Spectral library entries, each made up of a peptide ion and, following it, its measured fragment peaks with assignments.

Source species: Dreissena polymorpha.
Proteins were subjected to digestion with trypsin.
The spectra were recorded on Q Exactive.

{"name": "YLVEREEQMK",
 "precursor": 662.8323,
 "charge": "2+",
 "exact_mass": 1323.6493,
 "mz": [101.071, 104.053, 110.072, 120.081, 126.055, 127.087, 129.102, 130.086, 136.076, 147.113, 157.097, 175.119, 185.092, 223.156, 249.160, 251.151, 277.154, 278.154, 294.180, 301.188, 304.958, 361.196, 524.758, 654.314, 678.430, 771.361, 845.408, 891.454, 919.453, 920.435, 949.448, 1002.493, 1019.514, 1030.486, 1031.480, 1047.511, 1048.508, 1150.557, 1161.593, 1178.561],
 "ab": [0.149, 0.137, 0.562, 0.163, 0.097, 0.122, 1.000, 0.354, 0.671, 0.530, 0.160, 0.164, 0.113, 0.246, 0.534, 0.221, 0.191, 0.164, 0.088, 0.043, 0.095, 0.046, 0.071, 0.047, 0.080, 0.044, 0.071, 0.081, 0.205, 0.109, 0.099, 0.079, 0.090, 0.117, 0.121, 0.270, 0.451, 0.179, 0.086, 0.138],
 "annotation": ["imm. Q", "imm. M", "", "", "", "", "y1-H2O", "y1-NH3", "imm. Y", "y1", "", "", "", "", "a2", "", "b2", "y2", "", "", "", "", "y8²⁺", "precursor-NH3²⁺", "", "", "", "a7", "b7", "", "y7", "", "a8", "b8-NH3", "y8-NH3", "b8", "y8", "a9", "y9", "b9"]}
Confidence: 99%